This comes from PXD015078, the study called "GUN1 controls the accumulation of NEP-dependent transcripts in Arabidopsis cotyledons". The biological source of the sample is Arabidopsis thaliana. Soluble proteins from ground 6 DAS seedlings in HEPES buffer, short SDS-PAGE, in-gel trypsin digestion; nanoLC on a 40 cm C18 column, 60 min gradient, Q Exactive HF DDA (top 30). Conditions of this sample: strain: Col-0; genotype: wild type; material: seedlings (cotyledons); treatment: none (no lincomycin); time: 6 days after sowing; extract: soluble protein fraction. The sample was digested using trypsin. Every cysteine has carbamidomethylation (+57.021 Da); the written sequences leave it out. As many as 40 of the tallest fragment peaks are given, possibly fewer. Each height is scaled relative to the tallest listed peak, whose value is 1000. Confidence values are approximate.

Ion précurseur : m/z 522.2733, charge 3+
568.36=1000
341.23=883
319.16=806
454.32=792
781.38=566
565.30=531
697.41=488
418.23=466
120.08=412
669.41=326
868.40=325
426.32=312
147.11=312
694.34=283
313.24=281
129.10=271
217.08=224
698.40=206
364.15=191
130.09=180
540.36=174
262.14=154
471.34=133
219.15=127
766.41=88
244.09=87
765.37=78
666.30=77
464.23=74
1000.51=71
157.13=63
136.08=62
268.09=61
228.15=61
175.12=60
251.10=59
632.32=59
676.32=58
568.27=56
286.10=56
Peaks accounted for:
120.08 → Imm-F
129.10 → y1-H2O
130.09 → y1-NH3
147.11 → y1
217.08 → int ES
219.15 → b4-NH3^2+
228.15 → b2
244.09 → int NE
262.14 → y2
313.24 → a3
319.16 → y3
341.23 → b3
364.15 → int SEF
418.23 → y4
426.32 → a4
454.32 → b4
540.36 → a5
565.30 → y5
568.36 → b5
669.41 → a6
676.32 → y6-H2O
694.34 → y6
697.41 → b6
781.38 → y7
868.40 → y8
1000.51 → b9
Sequence: RAILNESSEFVGDK
Match confidence: very strong
Calculated monoisotopic mass: 1563.7893 Da
Error: +5.6 ppm
Bond coverage: 12 of 13
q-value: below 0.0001
From protein: Triosephosphate isomerase, cytosolic (CTIMC, P48491)
Residues: 100-113
Taxon: Arabidopsis thaliana
Neutral mass: 1563.798 Da